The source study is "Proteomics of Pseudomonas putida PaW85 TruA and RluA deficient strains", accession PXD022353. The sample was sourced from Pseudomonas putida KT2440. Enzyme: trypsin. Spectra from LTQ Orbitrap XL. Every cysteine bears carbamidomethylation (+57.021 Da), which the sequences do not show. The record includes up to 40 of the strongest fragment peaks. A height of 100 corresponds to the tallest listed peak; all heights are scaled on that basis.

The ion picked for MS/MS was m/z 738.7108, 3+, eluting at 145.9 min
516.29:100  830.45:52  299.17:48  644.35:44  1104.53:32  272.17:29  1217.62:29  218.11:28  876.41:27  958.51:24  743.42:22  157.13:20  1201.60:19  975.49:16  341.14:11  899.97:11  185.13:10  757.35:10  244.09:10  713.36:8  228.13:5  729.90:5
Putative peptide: AINLSESAQVDQQSVQPFPR (0.90)
Formula: C95H152N28O33; Share of listed intensity explained: 68%; Protein match: Phosphomethylpyrimidine synthase (thiC, Q88DA5); Residues: 7-26; Species: Pseudomonas putida; Measured neutral mass: 2213.111 Da
Fragment annotation:
y2: 272.17
y4: 516.29
y5: 644.35
y6: 743.42
y7: 830.45
y8: 958.51
y10: 1201.60
b2: 185.13
b3: 299.17
a2: 157.13
int. IN: 228.13
int. DQ: 244.09